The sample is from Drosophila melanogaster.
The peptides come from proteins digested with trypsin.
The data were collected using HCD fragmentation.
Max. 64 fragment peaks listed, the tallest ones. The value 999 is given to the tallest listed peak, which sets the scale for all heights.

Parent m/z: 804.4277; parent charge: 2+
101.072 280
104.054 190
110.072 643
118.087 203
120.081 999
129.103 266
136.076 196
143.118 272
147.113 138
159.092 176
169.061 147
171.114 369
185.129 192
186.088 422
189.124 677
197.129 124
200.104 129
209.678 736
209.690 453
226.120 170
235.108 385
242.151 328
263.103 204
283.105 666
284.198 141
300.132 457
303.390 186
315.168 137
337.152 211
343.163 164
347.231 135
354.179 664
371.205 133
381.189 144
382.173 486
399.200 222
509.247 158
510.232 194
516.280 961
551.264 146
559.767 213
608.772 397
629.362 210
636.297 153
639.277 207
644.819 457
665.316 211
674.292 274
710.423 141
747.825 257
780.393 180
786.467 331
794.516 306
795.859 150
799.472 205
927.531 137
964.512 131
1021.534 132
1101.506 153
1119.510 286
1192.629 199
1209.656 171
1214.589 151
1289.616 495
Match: QGNVQELEHTIGLAV
Assignment confidence: 0.90
PTMs: none; Formula: C69H114N20O24; Monoisotopic mass: 1606.8315 Da; Error: +5.8 ppm; Bonds covered: 6 of 14; Protein's organism: Drosophila melanogaster; Measured neutral mass: 1606.841 Da
Fragment annotation:
mz,ion
101.072,a1
110.072,imm. H
118.087,y1
169.061,b2-NH3
171.114,y2-H2O
186.088,b2
189.124,y2
242.151,int(GLA)
283.105,b3-NH3
284.198,y3-H2O
300.132,b3
371.205,a4
381.189,b4-H2O
382.173,b4-NH3
399.200,b4
509.247,b5-H2O
510.232,b5-NH3
559.767,b10-H2O^2+
639.277,b6-NH3
644.819,b12-H2O^2+
710.423,y7
1119.510,b10-NH3
1192.629,y11-NH3
1209.656,y11
1289.616,b12-NH3